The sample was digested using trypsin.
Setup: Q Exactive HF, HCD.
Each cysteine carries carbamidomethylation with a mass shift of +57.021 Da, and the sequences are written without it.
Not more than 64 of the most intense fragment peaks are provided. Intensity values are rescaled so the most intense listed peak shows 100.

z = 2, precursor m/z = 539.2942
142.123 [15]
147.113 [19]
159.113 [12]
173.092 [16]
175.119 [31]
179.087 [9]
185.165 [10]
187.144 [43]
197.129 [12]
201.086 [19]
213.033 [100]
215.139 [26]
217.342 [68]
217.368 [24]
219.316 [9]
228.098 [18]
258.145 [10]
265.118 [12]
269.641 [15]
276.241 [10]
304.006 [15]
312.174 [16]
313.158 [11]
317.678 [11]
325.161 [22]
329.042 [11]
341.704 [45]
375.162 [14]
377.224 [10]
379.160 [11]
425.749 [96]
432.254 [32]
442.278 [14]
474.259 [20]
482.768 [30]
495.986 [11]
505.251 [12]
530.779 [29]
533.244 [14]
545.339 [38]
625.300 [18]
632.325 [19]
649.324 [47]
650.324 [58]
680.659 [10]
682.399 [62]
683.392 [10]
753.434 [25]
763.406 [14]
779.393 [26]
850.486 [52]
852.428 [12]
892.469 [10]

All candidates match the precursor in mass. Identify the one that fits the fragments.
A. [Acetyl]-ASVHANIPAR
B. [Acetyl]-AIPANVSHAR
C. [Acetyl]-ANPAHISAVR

C, i.e. [Acetyl]-ANPAHISAVR. Number of matched b and y ions: 3 for A, 2 for B and 12 for C.

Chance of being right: 99%
Ions assigned:
* 175.119 = y_1
* 432.254 = y_4
* 545.339 = y_5
* 682.399 = y_6
* 341.704 = y_6^2
* 753.434 = y_7
* 377.224 = y_7^2
* 850.486 = y_8
* 425.749 = y_8^2
* 482.768 = y_9^2
* 228.098 = b_2
* 533.244 = b_5
* 474.259 = y_9-NH3^2
* 379.160 = b_4-NH3
* 505.251 = a_5
* 530.779 = p-NH3^2
* 258.145 = internal-SAV